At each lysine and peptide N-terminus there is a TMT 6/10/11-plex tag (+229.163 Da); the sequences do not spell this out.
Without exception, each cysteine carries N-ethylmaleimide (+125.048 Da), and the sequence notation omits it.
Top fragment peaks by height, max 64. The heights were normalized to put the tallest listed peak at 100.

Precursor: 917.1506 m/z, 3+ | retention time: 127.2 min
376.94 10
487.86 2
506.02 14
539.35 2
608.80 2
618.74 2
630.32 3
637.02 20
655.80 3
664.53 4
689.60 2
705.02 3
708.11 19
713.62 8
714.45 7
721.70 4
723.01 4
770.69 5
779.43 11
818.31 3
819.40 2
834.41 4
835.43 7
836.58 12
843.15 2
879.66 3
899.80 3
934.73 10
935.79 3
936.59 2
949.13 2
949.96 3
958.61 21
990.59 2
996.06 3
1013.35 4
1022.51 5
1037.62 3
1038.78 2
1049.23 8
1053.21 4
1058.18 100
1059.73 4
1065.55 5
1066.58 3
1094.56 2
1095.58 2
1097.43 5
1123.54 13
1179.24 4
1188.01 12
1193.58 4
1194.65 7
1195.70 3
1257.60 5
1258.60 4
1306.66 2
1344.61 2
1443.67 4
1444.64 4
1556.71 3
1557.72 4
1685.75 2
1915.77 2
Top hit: TYNLGTGTGYSVLQMVQAMEK
Estimated probability: 90%
Modifications: only the fixed ones; Intensity explained: 20%; Protein match: UDP-glucose 4-epimerase (Gale, Q8R059); Taxon: Mus musculus; Measured neutral mass: 2748.430 Da
Annotated peaks: [(1123.54, "b19(2+)"), (1188.01, "b20(2+)"), (835.43, "y5"), (1257.60, "b10"), (1065.55, "y7"), (1193.58, "y8"), (1444.64, "b12 iso1"), (1443.67, "b12"), (1258.60, "b10 iso1"), (1557.72, "b13 iso1"), (1037.62, "b8"), (818.31, "y5-NH3"), (1556.71, "b13"), (843.15, "b14(2+)"), (1038.78, "b8 iso1"), (1344.61, "b11"), (1094.56, "b9"), (949.13, "b16-H2O(2+)"), (1306.66, "y9"), (1095.58, "b9 iso1")]

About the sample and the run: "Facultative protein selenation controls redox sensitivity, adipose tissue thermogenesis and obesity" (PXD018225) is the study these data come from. The sample is from Mus musculus. The peptides come from proteins digested with trypsin. Acquired on LTQ Orbitrap Velos with CID. Low-resolution MS/MS; allow 0.5 m/z on fragment masses.